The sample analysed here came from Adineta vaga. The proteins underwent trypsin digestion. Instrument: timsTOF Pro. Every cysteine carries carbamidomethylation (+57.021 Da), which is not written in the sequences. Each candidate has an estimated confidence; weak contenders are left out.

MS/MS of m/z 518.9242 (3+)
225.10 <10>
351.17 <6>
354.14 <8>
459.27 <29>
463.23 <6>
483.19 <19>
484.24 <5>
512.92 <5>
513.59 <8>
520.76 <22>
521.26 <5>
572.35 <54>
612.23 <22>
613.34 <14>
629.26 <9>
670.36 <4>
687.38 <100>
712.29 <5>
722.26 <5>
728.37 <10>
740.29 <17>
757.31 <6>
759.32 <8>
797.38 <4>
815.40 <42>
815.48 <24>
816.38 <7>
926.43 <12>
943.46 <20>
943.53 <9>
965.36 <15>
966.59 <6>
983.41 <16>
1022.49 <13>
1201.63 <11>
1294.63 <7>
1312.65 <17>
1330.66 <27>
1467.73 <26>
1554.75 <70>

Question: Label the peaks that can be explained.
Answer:
| m/z | ion |
|---|---|
| 459.27 | y4 |
| 572.35 | y5 |
| 687.38 | y6 |
| 815.48 | y7 |
| 943.53 | y8 |
| 1201.63 | y10 |
| 1330.66 | y11 |
| 1467.73 | y12 |
| 225.10 | b2 |
| 354.14 | b3 |
| 483.19 | b4 |
| 612.23 | b5 |
| 740.29 | b6 |
| 983.41 | b8 |
| 670.36 | y6-NH3 |
| 1312.65 | y11-H2O |
| 712.29 | a6 |
| 512.92 | p-H2O+++ |
| 1554.75 | p |

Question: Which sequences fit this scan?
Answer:
- SHEEEQKDLGQVR: secure

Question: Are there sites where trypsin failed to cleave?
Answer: 1 missed: after K7.